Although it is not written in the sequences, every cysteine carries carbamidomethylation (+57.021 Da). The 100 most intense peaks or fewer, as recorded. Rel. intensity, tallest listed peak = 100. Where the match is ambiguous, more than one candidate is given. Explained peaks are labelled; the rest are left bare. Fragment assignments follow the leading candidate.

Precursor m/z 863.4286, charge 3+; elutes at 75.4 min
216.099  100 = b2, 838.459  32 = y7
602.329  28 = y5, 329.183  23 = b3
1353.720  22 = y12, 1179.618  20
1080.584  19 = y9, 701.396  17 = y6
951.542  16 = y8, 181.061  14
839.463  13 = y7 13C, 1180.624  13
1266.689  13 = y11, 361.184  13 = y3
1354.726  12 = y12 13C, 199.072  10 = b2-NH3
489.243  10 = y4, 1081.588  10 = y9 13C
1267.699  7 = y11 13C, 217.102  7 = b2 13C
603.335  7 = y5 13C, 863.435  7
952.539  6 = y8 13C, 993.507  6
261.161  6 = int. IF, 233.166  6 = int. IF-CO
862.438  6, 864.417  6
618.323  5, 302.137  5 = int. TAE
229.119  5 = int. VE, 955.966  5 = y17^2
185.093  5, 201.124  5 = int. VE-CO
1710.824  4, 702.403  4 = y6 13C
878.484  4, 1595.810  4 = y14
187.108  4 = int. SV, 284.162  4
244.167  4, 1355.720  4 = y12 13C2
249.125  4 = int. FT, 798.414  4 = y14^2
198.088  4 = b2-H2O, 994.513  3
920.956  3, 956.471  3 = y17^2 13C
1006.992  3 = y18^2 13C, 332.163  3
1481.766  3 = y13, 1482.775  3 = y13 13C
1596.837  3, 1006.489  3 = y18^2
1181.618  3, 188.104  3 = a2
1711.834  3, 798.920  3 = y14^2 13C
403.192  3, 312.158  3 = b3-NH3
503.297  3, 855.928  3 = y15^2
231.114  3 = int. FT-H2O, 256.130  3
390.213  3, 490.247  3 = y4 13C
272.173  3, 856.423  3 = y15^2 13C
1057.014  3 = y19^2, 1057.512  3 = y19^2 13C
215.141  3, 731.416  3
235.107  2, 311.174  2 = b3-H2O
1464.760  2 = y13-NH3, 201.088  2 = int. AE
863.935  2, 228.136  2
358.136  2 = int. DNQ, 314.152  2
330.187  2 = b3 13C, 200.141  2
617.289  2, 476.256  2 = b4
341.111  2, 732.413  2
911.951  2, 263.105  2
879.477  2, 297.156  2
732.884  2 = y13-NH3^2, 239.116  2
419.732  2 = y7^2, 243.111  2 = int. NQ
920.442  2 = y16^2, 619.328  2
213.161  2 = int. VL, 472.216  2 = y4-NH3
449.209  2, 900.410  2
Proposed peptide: SQIFTTAEDNQSSVEIHVLQGER
Reliability: very high
Molecular formula: C109H174N32O41 | Theoretical neutral mass: 2587.2514 Da | Bonds covered: 18 of 22 | Protein: Chaperone protein DnaK (hsp70, Q1Q6N6) | Protein positions: 399-421 | Species: Kuenenia stuttgartiensis | Order not shown by the fragments: S1-Q2, S13-V14, G21-R23

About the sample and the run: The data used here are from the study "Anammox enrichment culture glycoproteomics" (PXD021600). The study covers Candidatus Kuenenia stuttgartensis and Candidatus Brocadia sapporoensis. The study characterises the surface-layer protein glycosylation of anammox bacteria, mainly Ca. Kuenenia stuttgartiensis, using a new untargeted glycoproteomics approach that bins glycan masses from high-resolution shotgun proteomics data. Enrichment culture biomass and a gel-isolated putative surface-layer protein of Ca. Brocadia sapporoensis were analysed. The sample: material: enrichment culture biomass. The proteins underwent trypsin digestion. Fragmentation by HCD; spectra measured on Q Exactive.